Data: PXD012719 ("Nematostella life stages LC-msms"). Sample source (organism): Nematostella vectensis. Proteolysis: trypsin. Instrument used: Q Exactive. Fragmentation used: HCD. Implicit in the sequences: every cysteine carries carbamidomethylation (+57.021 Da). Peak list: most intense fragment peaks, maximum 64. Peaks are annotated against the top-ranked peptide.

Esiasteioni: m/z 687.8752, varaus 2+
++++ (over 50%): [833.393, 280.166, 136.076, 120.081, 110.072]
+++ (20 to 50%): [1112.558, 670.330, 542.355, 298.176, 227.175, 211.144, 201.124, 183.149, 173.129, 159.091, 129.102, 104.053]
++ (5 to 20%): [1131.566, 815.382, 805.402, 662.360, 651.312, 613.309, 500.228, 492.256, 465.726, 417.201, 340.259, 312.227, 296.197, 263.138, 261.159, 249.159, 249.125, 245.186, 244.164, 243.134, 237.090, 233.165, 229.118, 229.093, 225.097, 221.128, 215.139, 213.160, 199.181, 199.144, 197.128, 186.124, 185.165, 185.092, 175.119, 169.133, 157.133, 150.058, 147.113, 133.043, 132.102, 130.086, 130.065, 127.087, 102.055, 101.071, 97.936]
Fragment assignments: 101.071 immonium Q | 110.072 immonium H | 120.081 immonium F | 132.102 y1 | 136.076 immonium Y | 225.097 b2 | 227.175 y2-18 | 245.186 y2 | 280.166 PLS-18 internal | 298.176 PLS internal | 417.201 b7^2+ | 465.726 b8^2+ | 500.228 b4 | 542.355 y5 | 613.309 b5 | 670.330 b6 | 805.402 a7 | 815.382 b7-18 | 833.393 b7 | 1112.558 b10-18
Likeliest peptide: HSQFIGYPLSLL (99%)
Chemical formula: C66H99N15O17; Bond coverage: 8 of 11; Neutral mass: 1373.736 Da